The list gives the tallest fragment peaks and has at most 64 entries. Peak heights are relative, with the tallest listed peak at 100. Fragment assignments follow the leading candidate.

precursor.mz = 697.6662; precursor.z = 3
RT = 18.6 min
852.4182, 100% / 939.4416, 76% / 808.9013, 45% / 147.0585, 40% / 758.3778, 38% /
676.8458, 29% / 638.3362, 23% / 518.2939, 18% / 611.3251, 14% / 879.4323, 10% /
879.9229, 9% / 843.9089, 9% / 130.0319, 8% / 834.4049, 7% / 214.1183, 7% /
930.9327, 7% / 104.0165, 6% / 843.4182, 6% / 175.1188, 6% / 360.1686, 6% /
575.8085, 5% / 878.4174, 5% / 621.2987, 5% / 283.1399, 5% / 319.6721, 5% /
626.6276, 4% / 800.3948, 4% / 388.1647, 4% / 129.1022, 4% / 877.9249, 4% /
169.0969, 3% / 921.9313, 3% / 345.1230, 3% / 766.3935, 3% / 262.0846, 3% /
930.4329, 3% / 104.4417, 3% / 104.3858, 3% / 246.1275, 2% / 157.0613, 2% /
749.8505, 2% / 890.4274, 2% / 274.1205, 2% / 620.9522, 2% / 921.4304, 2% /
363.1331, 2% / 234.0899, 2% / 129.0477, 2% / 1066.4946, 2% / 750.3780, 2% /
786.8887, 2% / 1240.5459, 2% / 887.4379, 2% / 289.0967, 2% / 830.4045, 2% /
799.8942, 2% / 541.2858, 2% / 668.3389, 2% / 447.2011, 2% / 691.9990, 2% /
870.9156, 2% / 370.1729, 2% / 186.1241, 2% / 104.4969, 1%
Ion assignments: 175.1188 y1+ +R, 541.2858 y5+, 638.3362 y6+ +P, 319.6721 y6++, 766.3935 y7+ +Q, 518.2939 y9++ +RL, 575.8085 y10++ +D, 611.3251 y11++ +A, 676.8458 y12++ +M, 758.3778 y13++ +Y, 808.9013 y14++ +T, 852.4182 y15++ +S, 939.4416 y16++ +C(+71.04), 626.6276 y16+++, 214.1183 b3+ +GGV, 388.1647 b4+ +C(+71.04), 668.3389 y12-NH3++, 799.8942 y14-H2O++, 800.3948 y14-NH3++, 843.4182 y15-H2O++, 843.9089 y15-NH3++, 930.4329 y16-H2O++, 930.9327 y16-NH3++, 186.1241 a3+, 360.1686 a4+, 234.0899 internal C(+71.04)S-CO, 246.1275 internal VC(+71.04)-CO, 262.0846 internal C(+71.04)S, 274.1205 internal VC(+71.04), 283.1399 internal QPG, 345.1230 internal C(+71.04)ST-H2O, 363.1331 internal C(+71.04)ST
Candidate sequences:
- GGVC(+71.04)STYMADRLQPGHTAR (prob. 90%)
Modifications: propionamide on C4 | Formula: C86H139N29O28S2 | Matched intensity: 75% | Backbone bonds with an ion: 12 of 18 | Protein match: assimilatory sulfite reductase (NADPH) (Amuc_0631, B2UPJ1) | Location: 196-214 | Order not fixed by the main ion series: G1-V3, R11-L12, G15-A18

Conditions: organism=Akkermansia muciniphila ATCC BAA-835. Sample details: strain: MucT (ATCC BAA-835); material: cells; medium: basal medium; treatment: vehicle control; time: 12 h. The protease used was trypsin. The instrument was Orbitrap Exploris 480, and the fragmentation method was HCD.